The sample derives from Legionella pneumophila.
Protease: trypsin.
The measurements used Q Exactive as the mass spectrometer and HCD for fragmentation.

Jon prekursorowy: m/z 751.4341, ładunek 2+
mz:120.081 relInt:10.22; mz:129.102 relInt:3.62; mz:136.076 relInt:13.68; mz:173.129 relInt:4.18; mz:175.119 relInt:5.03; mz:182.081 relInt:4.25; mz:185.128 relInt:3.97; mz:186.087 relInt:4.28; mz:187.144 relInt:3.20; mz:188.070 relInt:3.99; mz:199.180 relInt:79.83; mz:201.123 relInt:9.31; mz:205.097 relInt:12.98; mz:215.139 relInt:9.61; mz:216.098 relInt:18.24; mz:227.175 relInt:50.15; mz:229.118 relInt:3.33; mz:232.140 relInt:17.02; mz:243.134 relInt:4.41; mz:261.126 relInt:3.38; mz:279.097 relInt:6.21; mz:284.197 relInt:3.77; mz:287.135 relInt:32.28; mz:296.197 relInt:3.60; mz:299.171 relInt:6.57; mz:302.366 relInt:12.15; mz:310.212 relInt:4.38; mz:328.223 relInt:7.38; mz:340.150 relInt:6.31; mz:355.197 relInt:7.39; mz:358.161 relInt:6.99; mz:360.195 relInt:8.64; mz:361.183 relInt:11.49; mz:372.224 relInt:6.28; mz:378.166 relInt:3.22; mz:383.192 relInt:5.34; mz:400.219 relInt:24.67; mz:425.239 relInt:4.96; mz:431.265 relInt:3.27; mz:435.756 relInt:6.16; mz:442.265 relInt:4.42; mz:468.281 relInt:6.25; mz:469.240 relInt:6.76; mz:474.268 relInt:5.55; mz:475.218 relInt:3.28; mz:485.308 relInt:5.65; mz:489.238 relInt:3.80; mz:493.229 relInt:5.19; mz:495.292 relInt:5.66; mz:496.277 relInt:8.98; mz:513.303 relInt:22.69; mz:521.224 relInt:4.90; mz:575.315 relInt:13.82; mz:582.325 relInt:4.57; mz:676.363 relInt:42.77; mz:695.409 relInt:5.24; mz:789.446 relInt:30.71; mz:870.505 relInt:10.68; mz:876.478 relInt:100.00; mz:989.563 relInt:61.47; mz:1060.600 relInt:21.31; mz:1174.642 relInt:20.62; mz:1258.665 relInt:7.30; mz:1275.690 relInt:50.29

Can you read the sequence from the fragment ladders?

The precursor is at m/z 751.4341, its charge is 2+, and its neutral mass is 1500.854 Da.

y series from the C-terminal end, starting value H2O + H+ (19.018):
y1 175.119: +156.101 = R
y2 232.140: +57.021 = G
y3 361.183: +129.043 = E
y4 474.268: +113.085 = L/I
y5 575.315: +101.047 = T
y6 676.363: +101.048 = T
y7 789.446: +113.083 = L/I
y8 876.478: +87.032 = S
y9 989.563: +113.085 = L/I
y10 1060.600: +71.037 = A
y11 1174.642: +114.042 = N
y12 1275.690: +101.048 = T
From the end of the y ladder to the whole peptide (MH+): 226.17 = perhaps L/I + L/I

b series, read from the N-terminus, starting from a proton (1.007):
b2 227.175: +226.168 = perhaps L/I + L/I
b3 328.223: +101.048 = T
b4 442.265: +114.042 = N
b5 513.303: +71.038 = A

Sequence with mass gaps: (226.168 Da)TNALSLTTLEGR. L is written for L/I.

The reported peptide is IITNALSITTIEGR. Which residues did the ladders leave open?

Gap 226.168 -> II (226.168)
The whole peptide comes to 1500.851 Da, against 1500.854 measured.

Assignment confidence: confident
Annotated peaks:
y1: 175.119
y2: 232.140
y3: 361.183
y4: 474.268
y5: 575.315
y6: 676.363
y7: 789.446
y8: 876.478
y9: 989.563
y10: 1060.600
y11: 1174.642
y12: 1275.690
b2: 227.175
b3: 328.223
b4: 442.265
b5: 513.303
y12-NH3: 1258.665
b3-H2O: 310.212
b4-NH3: 425.239
b5-NH3: 496.277
b7-H2O: 695.409
a2: 199.180
a5: 485.308
int(LS-CO): 173.129
int(AL): 185.128
int(NA): 186.087
int(IT-CO): 187.144
int(LS): 201.123
int(IT): 215.139
int(TN): 216.098
int(IE): 243.134
int(TNA): 287.135
int(NAL): 299.171
int(ITNA): 400.219